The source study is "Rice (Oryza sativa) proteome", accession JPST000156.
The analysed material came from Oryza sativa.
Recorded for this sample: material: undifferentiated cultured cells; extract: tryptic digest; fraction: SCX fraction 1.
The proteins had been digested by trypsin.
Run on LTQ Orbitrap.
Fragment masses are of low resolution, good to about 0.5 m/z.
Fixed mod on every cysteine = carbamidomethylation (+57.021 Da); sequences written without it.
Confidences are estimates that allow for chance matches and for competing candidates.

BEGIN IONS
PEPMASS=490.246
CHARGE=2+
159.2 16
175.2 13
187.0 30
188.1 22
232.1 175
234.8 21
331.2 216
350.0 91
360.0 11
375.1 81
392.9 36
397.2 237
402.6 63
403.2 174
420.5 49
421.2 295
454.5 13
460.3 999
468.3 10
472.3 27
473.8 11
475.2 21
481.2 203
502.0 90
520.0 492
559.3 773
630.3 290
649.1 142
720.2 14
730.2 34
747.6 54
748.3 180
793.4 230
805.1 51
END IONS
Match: ADYAVEVGR (prob. 99%)
Modifications: none; Calculated mass: 978.4771 Da; Matched intensity: 91%; Neutral mass: 978.477 Da
Assignments:
- b2, 187.0
- y2, 232.1
- y3, 331.2
- b3, 350.0
- y7^2, 397.2
- b4-H2O, 403.2
- b4, 421.2
- y4, 460.3
- prec-H2O^2, 481.2
- b5-H2O, 502.0
- b5, 520.0
- y5, 559.3
- y6, 630.3
- b6, 649.1
- b7-H2O, 730.2
- b7, 748.3
- y7, 793.4
- b8, 805.1